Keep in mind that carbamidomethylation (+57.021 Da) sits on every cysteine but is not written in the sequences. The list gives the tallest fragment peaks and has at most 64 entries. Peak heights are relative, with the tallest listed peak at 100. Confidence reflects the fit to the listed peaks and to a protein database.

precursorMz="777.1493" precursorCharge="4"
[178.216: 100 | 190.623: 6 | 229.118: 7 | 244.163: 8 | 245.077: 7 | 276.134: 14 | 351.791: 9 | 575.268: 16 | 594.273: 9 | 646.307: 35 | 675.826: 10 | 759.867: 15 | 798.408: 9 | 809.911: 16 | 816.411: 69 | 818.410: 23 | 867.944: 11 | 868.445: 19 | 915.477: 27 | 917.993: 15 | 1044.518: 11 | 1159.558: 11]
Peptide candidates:
1. FQQGK(gg)DLQQYVSVVVLDEVGLAEDSPK, 90%
Modifications: a diglycine remnant of ubiquitin on K5
Chemical formula: C137H217N35O47
Monoisotopic mass: 3104.5666 Da
Explained intensity: 65%
Source protein: E3 ubiquitin-protein ligase RNF213 (RNF213, Q63HN8)
Location: 2828-2854
Organism: Homo sapiens
Precursor neutral mass: 3104.568 Da
Stretches of unproven order: F1-Q2, Q3-Y10, V11-V13, V15-L16, G20-L21, E23-S25, P26-K27
Fragment annotation: y8 at 816.411, y6 at 646.307, y9 at 915.477, b13^2 at 818.410, b14^2 13C at 868.445, y5 at 575.268, b12-18^2 at 759.867, b2 at 276.134, y10 at 1044.518, b14^2 at 867.944, y11 at 1159.558, b10^2 at 675.826, y8-18 at 798.408, y2 at 244.163, internal DL at 229.118, internal DE at 245.077

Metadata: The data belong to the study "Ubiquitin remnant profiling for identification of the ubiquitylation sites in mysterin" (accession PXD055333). The sample material stems from Homo sapiens. Recorded for this sample: strain: HEK293T; material: cells; genotype: mysterin wild type overexpression; extract: K-ε-GG ubiquitin remnant peptide enrichment. The sample was digested using trypsin. These are HCD spectra acquired on Orbitrap Fusion Lumos.